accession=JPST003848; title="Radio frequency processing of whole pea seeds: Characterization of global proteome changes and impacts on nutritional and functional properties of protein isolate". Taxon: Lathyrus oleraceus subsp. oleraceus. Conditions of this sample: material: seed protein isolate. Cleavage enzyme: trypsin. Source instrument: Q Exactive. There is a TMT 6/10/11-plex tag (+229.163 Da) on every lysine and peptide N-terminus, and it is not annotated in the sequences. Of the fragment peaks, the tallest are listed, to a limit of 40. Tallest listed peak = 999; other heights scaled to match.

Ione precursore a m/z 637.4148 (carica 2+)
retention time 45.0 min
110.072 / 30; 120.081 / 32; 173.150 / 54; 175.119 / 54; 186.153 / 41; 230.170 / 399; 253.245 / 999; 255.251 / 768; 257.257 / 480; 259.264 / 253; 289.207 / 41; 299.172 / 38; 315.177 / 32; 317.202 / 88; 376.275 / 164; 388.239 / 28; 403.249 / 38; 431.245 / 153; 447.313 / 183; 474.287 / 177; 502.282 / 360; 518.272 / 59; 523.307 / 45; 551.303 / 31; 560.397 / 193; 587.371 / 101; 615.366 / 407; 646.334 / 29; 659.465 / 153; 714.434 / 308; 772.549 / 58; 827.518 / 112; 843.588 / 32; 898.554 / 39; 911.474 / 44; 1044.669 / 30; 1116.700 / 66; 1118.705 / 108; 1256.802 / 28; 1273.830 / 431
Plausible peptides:
1. SNAIVIAK	99%
Share of listed intensity explained: 52% | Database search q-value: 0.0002
What each peak is: cleaved tag at 230.170, a1+ at 289.207, int(NAI) at 299.172, b1+ at 317.202, y1+ at 376.275, a2+ at 403.249, b2+ at 431.245, y2+ at 447.313, a3+ at 474.287, b3+ at 502.282, y3+ at 560.397, a4+ at 587.371, b4+ at 615.366, y4+ at 659.465, b5+ at 714.434, y5+ at 772.549, b6+ at 827.518, y6+ at 843.588, b7+ at 898.554, precursor+ at 1273.830